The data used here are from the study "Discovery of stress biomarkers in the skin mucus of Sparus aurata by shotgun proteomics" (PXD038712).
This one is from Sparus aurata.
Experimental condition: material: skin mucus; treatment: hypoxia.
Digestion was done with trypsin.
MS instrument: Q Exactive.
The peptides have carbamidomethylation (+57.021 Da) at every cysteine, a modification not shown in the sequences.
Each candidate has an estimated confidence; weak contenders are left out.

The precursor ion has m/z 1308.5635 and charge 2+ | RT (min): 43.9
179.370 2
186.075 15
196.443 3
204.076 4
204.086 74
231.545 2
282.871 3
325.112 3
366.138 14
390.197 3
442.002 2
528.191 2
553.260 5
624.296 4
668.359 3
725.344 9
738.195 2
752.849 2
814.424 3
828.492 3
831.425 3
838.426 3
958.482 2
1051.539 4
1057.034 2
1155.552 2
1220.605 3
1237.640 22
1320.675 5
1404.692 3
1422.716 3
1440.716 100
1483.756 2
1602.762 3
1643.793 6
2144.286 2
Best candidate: SVVN(HexNAc2Hex6)ITAYNEK
Match confidence: highly likely, 90%
Mods: an N-glycan of composition HexNAc2Hex6 on N4 | Theoretical neutral mass: 2615.1107 Da | Taxon: Sparus aurata | Observed mass: 2615.112 Da | Order not shown by the fragments: S1-V2, V3-N4, N9-K11
Fragment ions:
- HexNAc-H2O, 186.08
- HexNAc, 204.09
- HexHexNAc, 366.14
- y3, 390.20
- Hex2HexNAc, 528.19
- y4, 553.26
- y5, 624.30
- b7-NH3, 668.36
- y6, 725.34
- b8-NH3, 831.43
- y7, 838.43
- y9, 1051.54
- Y0, 1237.64
- Y1, 1440.72
- Y2, 1643.79